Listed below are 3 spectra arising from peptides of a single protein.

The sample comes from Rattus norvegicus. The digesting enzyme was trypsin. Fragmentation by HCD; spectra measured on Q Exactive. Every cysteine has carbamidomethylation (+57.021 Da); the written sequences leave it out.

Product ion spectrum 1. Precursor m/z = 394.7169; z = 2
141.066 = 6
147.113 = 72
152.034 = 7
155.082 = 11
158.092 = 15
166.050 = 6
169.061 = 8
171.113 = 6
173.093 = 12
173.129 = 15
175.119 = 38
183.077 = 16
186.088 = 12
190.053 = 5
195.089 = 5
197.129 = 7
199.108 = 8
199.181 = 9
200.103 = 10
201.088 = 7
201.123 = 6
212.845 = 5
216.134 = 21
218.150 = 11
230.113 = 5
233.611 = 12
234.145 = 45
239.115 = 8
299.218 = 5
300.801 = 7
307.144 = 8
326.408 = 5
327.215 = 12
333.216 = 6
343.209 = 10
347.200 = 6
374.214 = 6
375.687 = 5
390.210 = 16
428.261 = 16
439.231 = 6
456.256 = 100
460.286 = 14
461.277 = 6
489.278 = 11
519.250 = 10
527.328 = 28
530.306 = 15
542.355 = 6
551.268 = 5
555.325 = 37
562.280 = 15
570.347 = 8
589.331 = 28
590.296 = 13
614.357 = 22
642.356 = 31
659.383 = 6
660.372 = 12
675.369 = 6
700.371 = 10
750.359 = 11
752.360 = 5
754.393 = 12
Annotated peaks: 175.119 (y1), 347.200 (y3), 460.286 (y4), 589.331 (y5), 200.103 (b2), 158.092 (y1-NH3), 700.371 (y6-NH3), 183.077 (b2-NH3)
Suggested sequence: AQELATR
Match probability: 0.90

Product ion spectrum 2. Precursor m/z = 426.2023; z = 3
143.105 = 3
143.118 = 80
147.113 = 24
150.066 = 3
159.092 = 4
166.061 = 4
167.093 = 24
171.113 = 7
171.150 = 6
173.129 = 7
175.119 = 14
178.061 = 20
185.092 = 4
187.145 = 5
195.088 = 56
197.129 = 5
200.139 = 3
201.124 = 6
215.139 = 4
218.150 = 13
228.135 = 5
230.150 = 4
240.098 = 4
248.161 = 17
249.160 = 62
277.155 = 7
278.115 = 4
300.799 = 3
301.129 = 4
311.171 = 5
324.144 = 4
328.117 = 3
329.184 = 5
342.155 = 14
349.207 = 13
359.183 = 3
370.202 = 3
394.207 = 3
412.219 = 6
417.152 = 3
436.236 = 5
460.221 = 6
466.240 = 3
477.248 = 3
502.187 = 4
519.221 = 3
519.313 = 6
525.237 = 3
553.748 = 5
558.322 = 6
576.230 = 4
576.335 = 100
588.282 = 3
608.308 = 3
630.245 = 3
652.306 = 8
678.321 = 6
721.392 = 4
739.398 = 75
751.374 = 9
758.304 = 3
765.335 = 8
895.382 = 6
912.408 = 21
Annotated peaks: 147.113 (y1), 218.150 (y2), 477.248 (y4), 765.335 (y6), 912.408 (y7), 525.237 (y8^2), 553.748 (y9^2), 171.113 (b2), 228.135 (b3), 201.124 (y2-NH3), 460.221 (y4-NH3), 588.282 (y5-NH3), 895.382 (y7-NH3), 143.118 (a2), 200.139 (a3), 342.155 (internal-GHF), 417.152 (internal-CQQ), 502.187 (internal-GHFC)
Suggested sequence: GIGHFCQQMAK
Match probability: 0.99

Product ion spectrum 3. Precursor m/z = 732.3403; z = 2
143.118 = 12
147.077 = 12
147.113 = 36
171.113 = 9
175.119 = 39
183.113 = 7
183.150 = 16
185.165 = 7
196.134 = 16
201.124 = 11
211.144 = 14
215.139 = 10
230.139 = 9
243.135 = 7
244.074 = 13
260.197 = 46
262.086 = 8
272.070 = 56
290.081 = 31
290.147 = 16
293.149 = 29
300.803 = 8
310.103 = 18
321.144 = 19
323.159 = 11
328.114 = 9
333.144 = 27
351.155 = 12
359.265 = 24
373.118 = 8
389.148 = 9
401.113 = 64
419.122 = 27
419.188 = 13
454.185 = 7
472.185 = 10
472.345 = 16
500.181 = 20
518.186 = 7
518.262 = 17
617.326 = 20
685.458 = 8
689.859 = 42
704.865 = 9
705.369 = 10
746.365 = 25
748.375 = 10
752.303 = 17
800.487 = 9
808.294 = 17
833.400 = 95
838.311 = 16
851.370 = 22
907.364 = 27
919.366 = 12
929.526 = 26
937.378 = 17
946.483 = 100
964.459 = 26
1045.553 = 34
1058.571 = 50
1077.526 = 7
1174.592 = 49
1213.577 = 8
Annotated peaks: 175.119 (y1), 290.147 (y2), 419.188 (y3), 518.262 (y4), 617.326 (y5), 746.365 (y6), 833.400 (y7), 946.483 (y8), 1045.553 (y9), 1174.592 (y10), 290.081 (b2), 419.122 (b3), 518.186 (b4), 272.070 (b2-H2O), 401.113 (b3-H2O), 500.181 (b4-H2O), 262.086 (a2), 183.113 (internal-LS-H2O), 201.124 (internal-LS), 389.148 (internal-CEV)
Suggested sequence: ECEVLSEVVEDR
Match probability: 0.99

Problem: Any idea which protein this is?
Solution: Serine dehydratase-like (Sdsl, A0A6N3IN21).

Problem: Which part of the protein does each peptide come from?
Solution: GIGHFCQQMAK (51-61), AQELATR (127-133), ECEVLSEVVEDR (244-255).

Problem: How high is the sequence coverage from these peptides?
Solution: A total of 30 of 329 residues (9%).